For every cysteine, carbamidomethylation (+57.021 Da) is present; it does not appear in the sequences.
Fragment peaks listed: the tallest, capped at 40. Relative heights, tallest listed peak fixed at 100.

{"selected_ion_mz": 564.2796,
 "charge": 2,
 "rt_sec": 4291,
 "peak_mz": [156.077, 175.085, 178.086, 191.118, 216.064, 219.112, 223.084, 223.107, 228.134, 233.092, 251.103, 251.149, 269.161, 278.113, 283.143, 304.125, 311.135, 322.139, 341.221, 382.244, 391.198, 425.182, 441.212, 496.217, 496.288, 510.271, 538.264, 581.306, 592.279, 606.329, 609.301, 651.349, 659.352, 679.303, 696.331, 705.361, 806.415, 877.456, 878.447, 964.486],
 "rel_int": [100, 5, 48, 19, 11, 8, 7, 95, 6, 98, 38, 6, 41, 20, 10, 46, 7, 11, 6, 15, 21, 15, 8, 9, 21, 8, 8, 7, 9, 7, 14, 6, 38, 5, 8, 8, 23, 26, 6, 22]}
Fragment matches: y1 156.077 | internal AF-CO 191.118 | internal AF 219.112 | a2 223.107 | internal NL 228.134 | b2-H2O 233.092 | b2 251.103 | y2-H2O 251.149 | y2 269.161 | internal YN 278.113 | b3-H2O 304.125 | b3 322.139 | internal NLL 341.221 | y3 382.244 | internal YNL 391.198 | internal FYN 425.182 | internal AFYN 496.217 | y4 496.288 | internal FYNL 538.264 | y5 659.352 | y6 806.415 | y7 877.456 | y8 964.486
Top hit: YSAFYNLLH [confident, 99%]
Chemical formula: C55H74N12O14
Error: -0.1 ppm
Explained intensity: 80%
Backbone bonds with an ion: 8 of 8
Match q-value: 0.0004
Neutral mass: 1126.545 Da
Peptide ends: one end was not made by the enzyme
Residues the ladder does not order: none

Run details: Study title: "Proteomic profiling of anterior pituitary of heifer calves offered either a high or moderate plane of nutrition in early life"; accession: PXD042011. Source species: Bos taurus. Protein cleavage by trypsin. Instrument: Q Exactive HF; fragmentation: HCD.